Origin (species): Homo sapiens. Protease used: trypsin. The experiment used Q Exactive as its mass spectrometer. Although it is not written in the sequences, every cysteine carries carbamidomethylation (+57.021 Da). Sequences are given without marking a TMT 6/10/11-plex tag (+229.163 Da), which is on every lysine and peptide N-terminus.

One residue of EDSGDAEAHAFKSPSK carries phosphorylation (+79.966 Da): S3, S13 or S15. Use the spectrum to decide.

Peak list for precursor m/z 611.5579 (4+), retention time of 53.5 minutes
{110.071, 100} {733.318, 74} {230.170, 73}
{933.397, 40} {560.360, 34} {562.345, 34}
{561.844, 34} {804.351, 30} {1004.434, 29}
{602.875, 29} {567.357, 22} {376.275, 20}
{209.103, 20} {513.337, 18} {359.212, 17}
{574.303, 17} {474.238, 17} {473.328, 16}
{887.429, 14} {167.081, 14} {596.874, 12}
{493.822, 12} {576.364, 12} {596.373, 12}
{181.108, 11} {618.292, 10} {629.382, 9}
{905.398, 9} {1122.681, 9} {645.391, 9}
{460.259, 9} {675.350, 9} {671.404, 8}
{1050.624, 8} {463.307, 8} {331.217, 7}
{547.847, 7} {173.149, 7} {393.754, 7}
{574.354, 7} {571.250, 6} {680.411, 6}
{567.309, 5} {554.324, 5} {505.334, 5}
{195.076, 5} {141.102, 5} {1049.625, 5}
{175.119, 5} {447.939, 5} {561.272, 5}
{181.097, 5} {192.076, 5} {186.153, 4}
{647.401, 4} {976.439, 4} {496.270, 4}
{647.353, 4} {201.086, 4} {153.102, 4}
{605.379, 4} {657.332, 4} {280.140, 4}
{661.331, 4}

The modification is assigned to S13: EDSGDAEAHAFKS(ph)PSK. Fits S13, not S15: y2 at 463.307 and y3 at 560.360. S13, not S3, is consistent with b5 at 733.318, b6 at 804.351 and b7 at 933.397.

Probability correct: 0.99
Assigned peaks:
- y1, 376.275
- y2, 463.307
- y3, 560.360
- y14+++, 657.332
- b1, 359.212
- b2, 474.238
- b3, 561.272
- b4, 618.292
- b5, 733.318
- b6, 804.351
- b7, 933.397
- b8, 1004.434
- b9++, 571.250
- y4-H3PO4, 629.382
- y5-H3PO4++, 493.822
- y6-H3PO4++, 567.357
- y7-H3PO4++, 602.875
- y8-H3PO4++, 671.404
- a1, 331.217
- a7, 905.398
- a8, 976.439
- int AH-CO, 181.108
- int AE, 201.086
- int AH, 209.103
- int AHA, 280.140
- int FK, 505.334
- immonium H, 110.071
- intact tag, 230.170